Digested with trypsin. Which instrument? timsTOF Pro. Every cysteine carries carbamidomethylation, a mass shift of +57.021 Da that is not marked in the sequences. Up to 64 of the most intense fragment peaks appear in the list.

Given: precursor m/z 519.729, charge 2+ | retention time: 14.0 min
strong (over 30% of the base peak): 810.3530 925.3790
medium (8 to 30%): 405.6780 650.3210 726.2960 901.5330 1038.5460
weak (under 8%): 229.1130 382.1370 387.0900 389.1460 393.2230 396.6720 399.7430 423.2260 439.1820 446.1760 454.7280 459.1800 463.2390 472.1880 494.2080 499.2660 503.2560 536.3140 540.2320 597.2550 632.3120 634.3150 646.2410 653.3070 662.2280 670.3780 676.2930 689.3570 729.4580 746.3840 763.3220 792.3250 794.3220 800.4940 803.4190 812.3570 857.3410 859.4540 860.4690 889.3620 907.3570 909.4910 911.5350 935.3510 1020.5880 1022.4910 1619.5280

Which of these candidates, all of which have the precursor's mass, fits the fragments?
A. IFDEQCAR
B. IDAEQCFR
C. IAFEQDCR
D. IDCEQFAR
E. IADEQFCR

D, which is IDCEQFAR.

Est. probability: 0.98
Peak identities: {"b2": 229.1130, "b3": 389.1460, "y3": 393.2230, "y6-H2O 2+": 396.6720, "y6 2+": 405.6780, "y5-H2O": 632.3120, "b5": 646.2410, "y5": 650.3210, "y6": 810.3530, "y7-H2O": 907.3570, "y7": 925.3790}